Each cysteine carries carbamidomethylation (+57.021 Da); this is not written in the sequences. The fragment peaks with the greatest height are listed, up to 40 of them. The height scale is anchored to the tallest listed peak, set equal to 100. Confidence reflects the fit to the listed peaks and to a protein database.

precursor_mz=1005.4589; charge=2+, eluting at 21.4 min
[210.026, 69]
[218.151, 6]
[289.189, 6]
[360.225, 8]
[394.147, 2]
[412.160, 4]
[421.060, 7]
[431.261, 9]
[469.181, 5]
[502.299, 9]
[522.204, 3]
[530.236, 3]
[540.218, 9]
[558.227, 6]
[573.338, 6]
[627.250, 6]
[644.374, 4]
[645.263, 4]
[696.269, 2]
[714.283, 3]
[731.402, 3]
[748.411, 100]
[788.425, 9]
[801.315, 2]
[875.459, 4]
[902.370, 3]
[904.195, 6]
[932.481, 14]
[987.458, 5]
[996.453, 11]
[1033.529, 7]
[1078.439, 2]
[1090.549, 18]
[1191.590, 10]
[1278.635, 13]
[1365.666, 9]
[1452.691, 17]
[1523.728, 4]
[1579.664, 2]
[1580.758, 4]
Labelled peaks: 1090.549 y14+, 1452.691 y18+, 932.481 y12+, 1278.635 y16+, 996.453 prec-H2O++, 1191.590 y15+, 1365.666 y17+, 502.299 y6+, 540.218 b9-H2O+, 431.261 y5+, 788.425 y10+, 360.225 y4+, 1033.529 y13+, 289.189 y3+, 627.250 b10-H2O+, 558.227 b9+, 573.338 y7+, 218.151 y2+, 469.181 b8-H2O+, 644.374 y8+, 412.160 b7-H2O+, 875.459 y11+, 1580.758 y20+, 645.263 b10+, 1523.728 y19+, 731.402 y9+, 714.283 b11-H2O+, 902.370 b13-H2O+, 530.236 a9+, 801.315 b12-H2O+, 1078.439 b15+, 1579.664 b22+
Leading candidate: SGGGGGGGASSSTGTGSGSAAAAAAAK (very strong, 99%)
Modifications: none; Calculated monoisotopic mass: 2008.9046 Da; Matched intensity: 53%; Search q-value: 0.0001

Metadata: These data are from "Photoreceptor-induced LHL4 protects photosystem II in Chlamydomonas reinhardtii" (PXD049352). The analysed material came from Chlamydomonas reinhardtii. Digest: trypsin. Analysis was carried out on Orbitrap Exploris 480.